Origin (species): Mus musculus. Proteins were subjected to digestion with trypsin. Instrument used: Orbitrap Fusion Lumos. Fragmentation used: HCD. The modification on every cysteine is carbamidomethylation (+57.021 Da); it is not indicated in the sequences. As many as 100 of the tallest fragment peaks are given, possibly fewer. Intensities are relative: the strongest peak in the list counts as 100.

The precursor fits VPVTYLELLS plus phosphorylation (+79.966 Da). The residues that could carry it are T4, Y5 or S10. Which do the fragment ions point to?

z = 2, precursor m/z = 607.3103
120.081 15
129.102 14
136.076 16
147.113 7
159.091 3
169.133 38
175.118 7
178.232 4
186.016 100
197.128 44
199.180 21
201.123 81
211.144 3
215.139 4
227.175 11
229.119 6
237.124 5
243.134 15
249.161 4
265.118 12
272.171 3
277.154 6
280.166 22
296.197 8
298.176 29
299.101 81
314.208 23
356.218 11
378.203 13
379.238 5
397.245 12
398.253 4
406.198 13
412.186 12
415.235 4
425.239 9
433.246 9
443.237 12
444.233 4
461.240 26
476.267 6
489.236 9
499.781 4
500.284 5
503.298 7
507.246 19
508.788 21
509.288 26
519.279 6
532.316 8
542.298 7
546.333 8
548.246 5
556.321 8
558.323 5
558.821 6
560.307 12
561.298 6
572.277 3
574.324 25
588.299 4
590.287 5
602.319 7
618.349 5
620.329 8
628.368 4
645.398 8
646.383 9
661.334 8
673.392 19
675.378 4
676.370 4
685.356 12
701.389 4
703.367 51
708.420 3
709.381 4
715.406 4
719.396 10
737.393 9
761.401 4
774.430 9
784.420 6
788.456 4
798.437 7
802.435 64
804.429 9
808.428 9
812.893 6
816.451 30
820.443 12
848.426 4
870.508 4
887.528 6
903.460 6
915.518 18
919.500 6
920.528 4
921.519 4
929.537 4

Placement on S10 fits y1 at 186.016, y2 at 299.101 and b7 at 802.435; placement on Y5 does not. Ion(s) y1 at 186.016, y2 at 299.101 and b7 at 802.435: match for S10, no match for T4. S10 carries the modification: VPVTYLELLS[Phospho].

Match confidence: 0.99
Fragment ions: 136.076 = imm. Y, 169.133 = a2, 186.016 = y1, 197.128 = b2, 199.180 = LL-CO internal, 201.123 = y2-H3PO4, 215.139 = LE-CO internal, 227.175 = LL internal, 237.124 = TY-CO internal, 243.134 = LE internal, 249.161 = YL-CO internal, 265.118 = TY internal, 277.154 = YL internal, 280.166 = PVT-H2O internal, 296.197 = b3, 298.176 = PVT internal, 299.101 = y2, 314.208 = y3-H3PO4, 356.218 = LEL internal, 378.203 = TYL internal, 379.238 = b4-H2O, 397.245 = b4, 406.198 = YLE internal, 412.186 = y3, 461.240 = PVTY internal, 507.246 = TYLE internal, 519.279 = YLEL internal, 532.316 = a5, 542.298 = b5-H2O, 558.323 = parent-H3PO4++, 558.821 = parent-H3PO4++ iso1, 560.307 = b5, 574.324 = PVTYL internal, 645.398 = a6, 673.392 = b6, 703.367 = PVTYLE internal, 719.396 = y6-H3PO4, 784.420 = b7-H2O, 802.435 = b7, 820.443 = y7-H3PO4, 887.528 = a8, 915.518 = b8